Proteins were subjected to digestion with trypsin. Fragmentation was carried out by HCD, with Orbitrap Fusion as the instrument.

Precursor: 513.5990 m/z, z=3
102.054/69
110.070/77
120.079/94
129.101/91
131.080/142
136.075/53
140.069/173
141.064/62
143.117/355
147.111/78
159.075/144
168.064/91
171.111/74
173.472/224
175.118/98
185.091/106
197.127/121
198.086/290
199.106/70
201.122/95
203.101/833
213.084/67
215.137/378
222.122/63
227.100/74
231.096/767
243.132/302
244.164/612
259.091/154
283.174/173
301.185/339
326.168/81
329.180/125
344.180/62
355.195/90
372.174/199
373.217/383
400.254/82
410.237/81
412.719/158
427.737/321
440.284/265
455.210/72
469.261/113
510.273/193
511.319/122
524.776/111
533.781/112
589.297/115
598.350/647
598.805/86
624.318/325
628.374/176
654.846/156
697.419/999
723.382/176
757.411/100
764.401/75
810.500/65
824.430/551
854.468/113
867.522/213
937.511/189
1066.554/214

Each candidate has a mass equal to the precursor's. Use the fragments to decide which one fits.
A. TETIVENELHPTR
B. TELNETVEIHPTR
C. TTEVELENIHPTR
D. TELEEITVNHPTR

Answer: D (TELEEITVNHPTR). Matched b and y ions: 5 for A, 6 for B, 4 for C and 14 for D.

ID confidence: 0.99
Fragment ions: 175.118 y1, 373.217 y3, 510.273 y4, 624.318 y5, 723.382 y6, 824.430 y7, 412.719 y7²⁺, 937.511 y8, 469.261 y8²⁺, 1066.554 y9, 533.781 y9²⁺, 654.846 y11²⁺, 231.096 b2, 344.180 b3, 524.776 y9-H2O²⁺, 589.297 y10-H2O²⁺, 213.084 b2-H2O, 326.168 b3-H2O, 455.210 b4-H2O, 203.101 a2, 372.174 int. ELE, 102.054 immonium E, 110.070 immonium H
Probable second peptide in the scan: GTGIVSAPVPK [z=2] - 147.111 y1, 159.075 b2, 244.164 y2, 329.180 b4, 440.284 y4, 511.319 y5, 598.350 y6, 697.419 y7, 810.500 y8, 867.522 y9